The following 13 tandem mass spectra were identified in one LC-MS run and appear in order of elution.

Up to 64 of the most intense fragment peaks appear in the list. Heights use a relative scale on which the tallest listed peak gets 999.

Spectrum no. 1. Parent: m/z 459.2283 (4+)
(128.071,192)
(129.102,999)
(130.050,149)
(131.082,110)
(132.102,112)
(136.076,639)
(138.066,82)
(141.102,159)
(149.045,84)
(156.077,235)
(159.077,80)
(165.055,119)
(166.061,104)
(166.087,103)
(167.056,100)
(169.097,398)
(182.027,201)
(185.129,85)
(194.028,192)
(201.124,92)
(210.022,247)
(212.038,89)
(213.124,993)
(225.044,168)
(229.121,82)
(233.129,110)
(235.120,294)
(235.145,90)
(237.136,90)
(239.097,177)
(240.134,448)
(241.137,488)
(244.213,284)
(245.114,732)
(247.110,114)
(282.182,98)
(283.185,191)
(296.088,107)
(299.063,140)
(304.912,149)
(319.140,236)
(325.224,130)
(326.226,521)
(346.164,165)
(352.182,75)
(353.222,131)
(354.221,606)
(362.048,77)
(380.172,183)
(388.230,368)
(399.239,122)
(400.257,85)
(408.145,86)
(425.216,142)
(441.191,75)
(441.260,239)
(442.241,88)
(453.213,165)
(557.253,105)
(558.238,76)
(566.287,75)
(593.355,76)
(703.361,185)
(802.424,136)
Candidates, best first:
1. HPYKDEYVVKQQHY | 90%
Fragment matches: 136.076 Y immonium, 235.120 b2, 319.140 y2, 352.182 y5++, 380.172 b3-H2O, 557.253 y4-H2O, 558.238 y4-NH3, 566.287 b9++, 703.361 y5, 802.424 y6

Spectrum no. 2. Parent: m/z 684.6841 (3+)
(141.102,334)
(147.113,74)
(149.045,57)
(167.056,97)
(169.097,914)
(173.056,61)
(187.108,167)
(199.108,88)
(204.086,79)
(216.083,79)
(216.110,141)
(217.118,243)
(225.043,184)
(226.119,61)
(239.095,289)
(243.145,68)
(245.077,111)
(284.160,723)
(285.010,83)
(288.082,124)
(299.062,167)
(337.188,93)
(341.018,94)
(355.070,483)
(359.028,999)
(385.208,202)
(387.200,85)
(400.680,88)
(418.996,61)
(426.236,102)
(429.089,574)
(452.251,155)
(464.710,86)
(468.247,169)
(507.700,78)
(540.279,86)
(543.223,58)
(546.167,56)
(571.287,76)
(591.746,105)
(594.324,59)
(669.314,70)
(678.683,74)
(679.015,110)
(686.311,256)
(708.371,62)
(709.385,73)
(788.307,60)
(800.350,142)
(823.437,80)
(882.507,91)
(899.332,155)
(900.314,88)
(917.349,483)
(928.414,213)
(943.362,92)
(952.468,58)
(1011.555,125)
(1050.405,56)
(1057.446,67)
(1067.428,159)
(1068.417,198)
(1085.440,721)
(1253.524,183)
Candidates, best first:
1. [Acetyl]-SRTPSDNQLENYKKTTK | 90%
Fragment matches: 147.113 y1, 387.200 b3, 400.680 b7++, 464.710 b8++, 571.287 b5, 678.683 p-H2O+++, 679.015 p-NH3+++, 686.311 b6, 800.350 b7, 882.507 y7, 928.414 b8, 1011.555 y8
Looks chimeric with: GDDEENKEPAPAP (2+, m/z 684.80): 173.056 b2, 187.108 y2, 284.160 y3, 288.082 b3, 452.251 y5, 546.167 b5, 709.385 y7, 788.307 b7, 823.437 y8, 917.349 b8, 952.468 y9, 1085.440 b10, 1253.524 b12

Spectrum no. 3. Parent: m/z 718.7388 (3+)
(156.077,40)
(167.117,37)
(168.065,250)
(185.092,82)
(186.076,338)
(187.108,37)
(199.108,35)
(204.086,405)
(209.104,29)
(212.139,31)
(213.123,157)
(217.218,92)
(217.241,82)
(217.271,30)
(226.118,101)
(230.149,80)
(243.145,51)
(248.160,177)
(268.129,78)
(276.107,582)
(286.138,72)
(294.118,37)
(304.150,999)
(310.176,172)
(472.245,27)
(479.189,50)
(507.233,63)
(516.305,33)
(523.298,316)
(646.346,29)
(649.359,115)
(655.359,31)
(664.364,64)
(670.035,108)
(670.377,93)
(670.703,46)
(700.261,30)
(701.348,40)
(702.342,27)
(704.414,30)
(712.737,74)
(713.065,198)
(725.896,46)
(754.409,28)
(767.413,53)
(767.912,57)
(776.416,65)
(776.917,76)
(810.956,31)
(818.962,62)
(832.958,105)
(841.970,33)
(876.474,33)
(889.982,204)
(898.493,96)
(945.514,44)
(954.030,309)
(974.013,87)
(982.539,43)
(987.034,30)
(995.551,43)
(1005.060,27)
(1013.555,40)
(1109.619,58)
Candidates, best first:
1. LFKQRRTDLYETINKTK | 90%
Fragment matches: 230.149 y2-H2O, 248.160 y2, 523.298 b8++, 712.737 p-H2O+++, 713.065 p-NH3+++, 725.896 b11++, 767.413 b12-H2O++, 767.912 b12-H2O++ iso1, 776.416 b12++, 776.917 b12++ iso1, 832.958 b13++, 889.982 b14++, 945.514 b15-NH3++, 954.030 b15++, 995.551 b16-H2O++, 1109.619 y9

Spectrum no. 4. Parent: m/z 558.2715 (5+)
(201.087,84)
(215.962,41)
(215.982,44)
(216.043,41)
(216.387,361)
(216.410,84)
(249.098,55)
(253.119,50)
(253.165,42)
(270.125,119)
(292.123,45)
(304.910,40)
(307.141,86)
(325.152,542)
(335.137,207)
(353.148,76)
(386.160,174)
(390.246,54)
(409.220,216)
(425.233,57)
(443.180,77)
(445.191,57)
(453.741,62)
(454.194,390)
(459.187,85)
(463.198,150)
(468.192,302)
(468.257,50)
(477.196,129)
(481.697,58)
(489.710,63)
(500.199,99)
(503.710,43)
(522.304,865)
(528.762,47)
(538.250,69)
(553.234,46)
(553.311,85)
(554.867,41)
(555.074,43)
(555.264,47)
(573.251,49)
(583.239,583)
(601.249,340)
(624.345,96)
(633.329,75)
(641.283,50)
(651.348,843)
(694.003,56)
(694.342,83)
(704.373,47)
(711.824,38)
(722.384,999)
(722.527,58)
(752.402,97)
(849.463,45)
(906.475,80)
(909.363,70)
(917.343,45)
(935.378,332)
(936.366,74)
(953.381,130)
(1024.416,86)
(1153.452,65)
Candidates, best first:
1. QWNAAHPEEEREYIQGPGAAYKRS | 90%
Fragment matches: 390.246 y3, 425.233 y8++, 453.741 y9++, 553.311 y4, 554.867 p-NH3^5, 624.345 y5, 694.003 y18+++, 694.342 y18+++ iso1, 752.402 y7, 849.463 y8, 906.475 y9

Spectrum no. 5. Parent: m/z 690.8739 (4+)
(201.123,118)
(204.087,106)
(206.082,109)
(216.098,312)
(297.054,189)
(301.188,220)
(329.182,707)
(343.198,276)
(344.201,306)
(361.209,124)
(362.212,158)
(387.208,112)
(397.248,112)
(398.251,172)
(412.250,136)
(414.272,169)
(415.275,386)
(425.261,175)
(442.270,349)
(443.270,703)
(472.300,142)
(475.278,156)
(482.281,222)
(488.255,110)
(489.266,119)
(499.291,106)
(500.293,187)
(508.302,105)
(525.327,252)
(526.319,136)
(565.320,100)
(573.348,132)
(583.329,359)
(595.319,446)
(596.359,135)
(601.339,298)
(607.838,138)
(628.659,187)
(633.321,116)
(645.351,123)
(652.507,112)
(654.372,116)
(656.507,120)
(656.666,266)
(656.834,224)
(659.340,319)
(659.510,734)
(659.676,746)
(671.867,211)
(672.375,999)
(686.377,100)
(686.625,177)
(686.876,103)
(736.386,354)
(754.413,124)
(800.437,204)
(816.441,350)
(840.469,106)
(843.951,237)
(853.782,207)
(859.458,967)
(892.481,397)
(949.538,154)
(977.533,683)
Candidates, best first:
1. AIEWIRAHPSKEQYVEQVAPPRR | 99%
Fragment matches: 412.250 y7++, 489.266 b8++, 508.302 y4-NH3, 525.327 y4, 595.319 y15+++, 596.359 y5, 607.838 y10++, 645.351 b11++, 671.867 y11++, 686.377 p-H2O++++, 686.625 p-NH3++++, 686.876 p-NH3++++ iso1, 736.386 y12++, 754.413 y19+++, 800.437 y13++, 816.441 y20+++, 840.469 b7, 843.951 y14++, 859.458 y21+++, 892.481 y15++, 949.538 a8, 977.533 b8

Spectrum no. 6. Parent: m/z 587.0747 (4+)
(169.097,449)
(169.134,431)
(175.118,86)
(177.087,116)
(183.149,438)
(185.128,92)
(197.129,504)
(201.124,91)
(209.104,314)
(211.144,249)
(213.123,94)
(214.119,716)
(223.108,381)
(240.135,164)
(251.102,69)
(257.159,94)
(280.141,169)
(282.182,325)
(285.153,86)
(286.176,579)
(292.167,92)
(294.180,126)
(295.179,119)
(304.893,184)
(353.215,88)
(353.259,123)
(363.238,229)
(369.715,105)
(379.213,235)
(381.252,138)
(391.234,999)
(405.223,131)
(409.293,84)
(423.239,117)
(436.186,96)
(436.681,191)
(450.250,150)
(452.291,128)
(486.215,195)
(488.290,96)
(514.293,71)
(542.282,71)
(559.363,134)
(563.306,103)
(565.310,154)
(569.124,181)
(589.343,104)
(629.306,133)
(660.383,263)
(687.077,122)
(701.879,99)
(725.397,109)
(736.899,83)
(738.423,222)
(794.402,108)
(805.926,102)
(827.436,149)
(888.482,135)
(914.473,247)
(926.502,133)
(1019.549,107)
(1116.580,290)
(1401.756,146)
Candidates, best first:
1. AAAAPLAVAHAPVYKSYVAAHPVA | 90%
Fragment matches: 214.119 b3, 257.159 a4, 285.153 b4, 286.176 y3, 405.223 y4-H2O, 423.239 y4, 565.310 y6, 736.899 y14++, 827.436 y8, 914.473 y9, 926.502 b19++, 1401.756 y13

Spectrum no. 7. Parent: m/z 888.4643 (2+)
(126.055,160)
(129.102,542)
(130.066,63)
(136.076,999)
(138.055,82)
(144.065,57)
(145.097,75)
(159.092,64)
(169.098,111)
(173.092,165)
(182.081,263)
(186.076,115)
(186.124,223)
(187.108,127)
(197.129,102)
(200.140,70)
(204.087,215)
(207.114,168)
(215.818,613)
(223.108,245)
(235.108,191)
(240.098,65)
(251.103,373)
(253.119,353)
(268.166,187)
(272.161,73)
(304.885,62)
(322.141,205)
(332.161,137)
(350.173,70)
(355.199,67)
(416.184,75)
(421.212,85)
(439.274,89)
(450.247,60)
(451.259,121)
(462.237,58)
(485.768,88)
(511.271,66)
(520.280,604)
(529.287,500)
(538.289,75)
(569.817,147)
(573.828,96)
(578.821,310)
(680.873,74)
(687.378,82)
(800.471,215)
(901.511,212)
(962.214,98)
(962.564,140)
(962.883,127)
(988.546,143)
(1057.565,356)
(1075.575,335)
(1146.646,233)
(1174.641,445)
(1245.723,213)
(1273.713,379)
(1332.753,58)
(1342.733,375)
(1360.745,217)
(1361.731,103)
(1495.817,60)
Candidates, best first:
1. TAVARTSLTSSVVSYAY | 99%
Fragment matches: 136.076 Y immonium, 145.097 a2, 169.098 int SV-H2O, 173.092 b2, 182.081 y1, 187.108 int SV, 223.108 int SY-CO, 235.108 y2-H2O, 251.103 int SY, 253.119 y2, 272.161 b3, 322.141 int SYA, 332.161 int VSY-H2O, 350.173 int VSY, 416.184 y3, 421.212 int VSYA, 451.259 b9++, 485.768 b10-H2O++, 529.287 b11-H2O++, 538.289 b11++, 578.821 b12-H2O++, 680.873 b14++, 687.378 b7, 800.471 b8, 901.511 b9, 988.546 b10, 1057.565 b11-H2O, 1075.575 b11, 1146.646 a12, 1174.641 b12, 1245.723 a13, 1273.713 b13, 1332.753 a14, 1342.733 b14-H2O, 1360.745 b14

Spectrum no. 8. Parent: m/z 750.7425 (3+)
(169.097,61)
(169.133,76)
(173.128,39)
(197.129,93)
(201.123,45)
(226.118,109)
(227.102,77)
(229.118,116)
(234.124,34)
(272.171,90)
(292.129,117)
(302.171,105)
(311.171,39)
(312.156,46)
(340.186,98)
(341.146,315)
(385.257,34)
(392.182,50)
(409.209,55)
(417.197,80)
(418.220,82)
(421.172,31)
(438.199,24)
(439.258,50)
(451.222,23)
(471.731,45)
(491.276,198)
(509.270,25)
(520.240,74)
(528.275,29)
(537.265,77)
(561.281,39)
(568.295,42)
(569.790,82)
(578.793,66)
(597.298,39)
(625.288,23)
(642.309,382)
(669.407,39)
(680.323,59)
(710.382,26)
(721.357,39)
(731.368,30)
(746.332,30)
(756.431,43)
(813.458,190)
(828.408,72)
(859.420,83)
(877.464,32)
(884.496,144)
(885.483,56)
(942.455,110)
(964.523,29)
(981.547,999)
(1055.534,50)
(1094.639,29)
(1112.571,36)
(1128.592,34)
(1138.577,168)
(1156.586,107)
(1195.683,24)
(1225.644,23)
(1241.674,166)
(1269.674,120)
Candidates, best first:
1. NFRPQGQGGLTIPAGSGNIIPR | 99%
Fragment matches: 169.097 int PA, 226.118 int PQ, 234.124 a2, 272.171 y2, 385.257 y3, 418.220 b3, 471.731 b9++, 491.276 y10++, 528.275 b10++, 569.790 b11-H2O++, 578.793 b11++, 669.407 y6, 710.382 b14-H2O++, 756.431 y7, 813.458 y8, 828.408 b7, 884.496 y9, 942.455 b9, 964.523 y10-NH3, 981.547 y10, 1055.534 b10, 1094.639 y11, 1128.592 a11, 1138.577 b11-H2O, 1156.586 b11, 1195.683 y12, 1241.674 a12, 1269.674 b12

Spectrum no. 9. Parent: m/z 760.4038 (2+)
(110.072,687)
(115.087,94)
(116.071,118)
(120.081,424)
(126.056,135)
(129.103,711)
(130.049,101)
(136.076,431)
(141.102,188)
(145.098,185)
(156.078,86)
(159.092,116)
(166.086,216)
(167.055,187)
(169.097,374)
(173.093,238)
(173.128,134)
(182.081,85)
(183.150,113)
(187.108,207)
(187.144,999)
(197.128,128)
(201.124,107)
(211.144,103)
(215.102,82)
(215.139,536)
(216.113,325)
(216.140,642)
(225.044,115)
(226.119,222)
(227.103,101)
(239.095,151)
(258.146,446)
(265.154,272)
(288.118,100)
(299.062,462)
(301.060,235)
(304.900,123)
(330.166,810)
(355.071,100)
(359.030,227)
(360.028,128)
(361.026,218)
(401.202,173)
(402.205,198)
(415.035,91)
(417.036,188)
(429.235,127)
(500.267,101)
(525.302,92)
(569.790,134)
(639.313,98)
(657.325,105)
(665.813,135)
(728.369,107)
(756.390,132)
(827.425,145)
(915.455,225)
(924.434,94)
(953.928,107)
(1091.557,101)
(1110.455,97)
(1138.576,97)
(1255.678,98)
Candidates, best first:
1. TLDVASDKPQTVVF | 90%
Fragment matches: 120.081 F immonium, 166.086 y1, 187.144 a2, 197.128 b2-H2O, 215.139 b2, 258.146 int VAS, 265.154 y2, 330.166 b3, 429.235 b4, 500.267 b5, 525.302 int PQTVV, 569.790 b11-H2O++, 1138.576 b11-H2O

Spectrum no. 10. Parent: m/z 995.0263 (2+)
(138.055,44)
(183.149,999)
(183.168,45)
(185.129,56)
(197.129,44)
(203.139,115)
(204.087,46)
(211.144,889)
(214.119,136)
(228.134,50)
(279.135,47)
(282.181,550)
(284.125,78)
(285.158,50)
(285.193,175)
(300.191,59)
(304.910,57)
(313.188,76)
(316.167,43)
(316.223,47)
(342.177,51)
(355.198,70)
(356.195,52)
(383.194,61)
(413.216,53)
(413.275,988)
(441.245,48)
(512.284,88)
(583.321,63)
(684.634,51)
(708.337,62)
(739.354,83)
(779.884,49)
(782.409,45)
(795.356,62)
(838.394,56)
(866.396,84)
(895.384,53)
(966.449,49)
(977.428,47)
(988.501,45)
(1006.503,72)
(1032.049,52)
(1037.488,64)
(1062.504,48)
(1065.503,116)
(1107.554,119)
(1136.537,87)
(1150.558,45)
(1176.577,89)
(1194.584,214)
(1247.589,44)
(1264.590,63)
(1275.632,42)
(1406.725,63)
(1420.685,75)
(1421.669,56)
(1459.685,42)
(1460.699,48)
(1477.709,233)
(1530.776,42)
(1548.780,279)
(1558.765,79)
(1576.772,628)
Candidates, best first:
1. VGGVQAAGAASHTSPEGVPIAL | 99%
Fragment matches: 183.149 int PI-CO, 185.129 y2-H2O, 197.129 int VP, 203.139 y2, 211.144 int PI, 214.119 b3, 228.134 int VQ, 282.181 int PIA, 284.125 int PEG, 285.158 int GVQ, 285.193 a4, 313.188 b4, 316.223 y3, 342.177 int GGVQ, 356.195 int GVQA, 383.194 int PEGV, 413.275 y4, 441.245 b5, 512.284 b6, 583.321 b7, 739.354 b17++, 779.884 b18-H2O++, 782.409 b10, 988.501 b12-H2O, 1006.503 b12, 1107.554 b13, 1176.577 b14-H2O, 1194.584 b14, 1406.725 y15, 1420.685 b16, 1459.685 b17-H2O, 1460.699 b17-H2O iso1, 1477.709 b17, 1530.776 y17-H2O, 1548.780 a18, 1558.765 b18-H2O, 1576.772 b18

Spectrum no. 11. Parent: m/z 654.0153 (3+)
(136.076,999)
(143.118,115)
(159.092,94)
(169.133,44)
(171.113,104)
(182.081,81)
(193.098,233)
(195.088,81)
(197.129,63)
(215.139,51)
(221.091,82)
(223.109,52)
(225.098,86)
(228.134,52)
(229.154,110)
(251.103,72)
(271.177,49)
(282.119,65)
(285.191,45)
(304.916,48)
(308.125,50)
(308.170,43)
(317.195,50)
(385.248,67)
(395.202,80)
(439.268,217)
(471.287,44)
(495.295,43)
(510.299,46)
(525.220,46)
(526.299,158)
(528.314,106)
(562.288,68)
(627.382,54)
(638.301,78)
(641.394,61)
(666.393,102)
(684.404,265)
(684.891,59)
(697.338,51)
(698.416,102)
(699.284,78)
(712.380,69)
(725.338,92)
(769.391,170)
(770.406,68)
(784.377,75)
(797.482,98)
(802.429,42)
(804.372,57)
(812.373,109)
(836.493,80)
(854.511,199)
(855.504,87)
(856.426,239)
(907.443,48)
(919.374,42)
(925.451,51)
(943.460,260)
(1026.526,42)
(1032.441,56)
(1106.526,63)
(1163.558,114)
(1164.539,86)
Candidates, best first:
1. GVKTLGAGLGYSSGWSHGLI | 99%
Fragment matches: 136.076 Y immonium, 143.118 int LG-CO, 159.092 W immonium, 171.113 int LG, 193.098 int GY-CO, 195.088 int HG, 197.129 int TL-H2O, 215.139 int TL, 221.091 int GY, 223.109 int YS-CO, 225.098 int SH, 228.134 int GLG, 251.103 int YS, 282.119 int SHG, 285.191 b3, 308.125 int GYS, 308.170 int HGL, 395.202 int SHGL, 439.268 y4, 526.299 y5, 627.382 b7, 666.393 b8-H2O, 684.404 b8, 712.380 y6, 769.391 y7, 797.482 b9, 836.493 b10-H2O, 854.511 b10, 856.426 y8, 925.451 y9-H2O, 943.460 y9, 1106.526 y10, 1163.558 y11

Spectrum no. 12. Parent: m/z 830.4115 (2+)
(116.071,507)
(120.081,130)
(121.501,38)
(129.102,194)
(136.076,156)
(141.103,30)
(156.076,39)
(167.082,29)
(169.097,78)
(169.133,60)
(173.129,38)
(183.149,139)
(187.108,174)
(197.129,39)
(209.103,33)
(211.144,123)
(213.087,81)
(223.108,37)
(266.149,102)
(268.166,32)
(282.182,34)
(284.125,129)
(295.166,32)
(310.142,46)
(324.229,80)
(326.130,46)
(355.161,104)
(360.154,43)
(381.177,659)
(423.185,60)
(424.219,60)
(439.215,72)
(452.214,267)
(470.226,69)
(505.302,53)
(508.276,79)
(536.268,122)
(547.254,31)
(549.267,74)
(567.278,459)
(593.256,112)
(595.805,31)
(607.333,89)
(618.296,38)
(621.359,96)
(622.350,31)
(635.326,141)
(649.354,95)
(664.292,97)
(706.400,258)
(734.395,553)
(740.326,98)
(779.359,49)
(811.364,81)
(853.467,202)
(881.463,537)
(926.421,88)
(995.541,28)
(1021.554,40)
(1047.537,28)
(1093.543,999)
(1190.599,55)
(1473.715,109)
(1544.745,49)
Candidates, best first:
1. [Gln->pyro-Glu]-QNRGPVVFPDPPADAP | 90%
Fragment matches: 116.071 y1, 120.081 F immonium, 169.097 y2-H2O, 169.133 int PV-CO, 187.108 y2, 197.129 int PV, 213.087 int PD, 266.149 int PPA, 284.125 y3-H2O, 310.142 int PDP, 355.161 y4-H2O, 360.154 int FPD, 381.177 int DPPA, 452.214 y5-H2O, 470.226 y5, 549.267 y6-H2O, 567.278 y6, 593.256 int PDPPAD, 595.805 b11++, 607.333 a6, 618.296 b6-NH3, 635.326 b6, 664.292 y7-H2O, 706.400 a7, 734.395 b7, 779.359 y8, 853.467 a8, 881.463 b8, 926.421 y9, 1093.543 b10, 1190.599 b11, 1473.715 b14, 1544.745 b15

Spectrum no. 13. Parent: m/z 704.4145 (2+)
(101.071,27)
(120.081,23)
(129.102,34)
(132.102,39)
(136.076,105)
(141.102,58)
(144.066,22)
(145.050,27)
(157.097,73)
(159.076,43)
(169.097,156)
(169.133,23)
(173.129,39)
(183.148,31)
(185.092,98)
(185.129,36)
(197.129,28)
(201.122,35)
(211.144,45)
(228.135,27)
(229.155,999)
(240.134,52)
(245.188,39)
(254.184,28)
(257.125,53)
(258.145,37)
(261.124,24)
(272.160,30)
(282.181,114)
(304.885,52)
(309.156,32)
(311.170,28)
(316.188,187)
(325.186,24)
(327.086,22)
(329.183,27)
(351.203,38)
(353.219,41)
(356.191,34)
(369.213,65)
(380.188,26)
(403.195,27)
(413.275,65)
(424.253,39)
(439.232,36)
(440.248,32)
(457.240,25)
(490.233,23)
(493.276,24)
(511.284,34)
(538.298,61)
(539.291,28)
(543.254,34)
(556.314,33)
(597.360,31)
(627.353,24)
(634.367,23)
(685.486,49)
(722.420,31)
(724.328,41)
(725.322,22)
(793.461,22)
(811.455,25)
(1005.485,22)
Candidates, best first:
1. SLGAQVIAAPAISPL | 99%
Fragment matches: 101.071 Q immonium, 132.102 y1, 141.102 int AP-CO, 157.097 int SP-CO, 169.097 int AP, 173.129 a2, 185.092 int SP, 185.129 int IA, 201.122 b2, 211.144 y2-H2O, 228.135 int QV, 229.155 y2, 240.134 b3-H2O, 257.125 int GAQ, 258.145 b3, 282.181 int PAI, 311.170 b4-H2O, 316.188 y3, 329.183 b4, 353.219 int IAAP, 356.191 int GAQV, 439.232 b5-H2O, 457.240 b5, 538.298 b6-H2O, 556.314 b6, 597.360 y6, 722.420 b8-H2O, 793.461 b9-H2O
Looks chimeric with: SALPAAYSAYPAIL (2+, m/z 704.38): 159.076 b2, 245.188 y2, 272.160 b3, 369.213 b4, 413.275 y4, 440.248 b5

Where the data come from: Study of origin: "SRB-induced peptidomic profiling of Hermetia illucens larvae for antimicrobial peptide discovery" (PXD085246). Species: Hermetia illucens. Digestion protocol: none (no protease). Tandem mass spectra were obtained on Q Exactive HF-X by means of HCD fragmentation.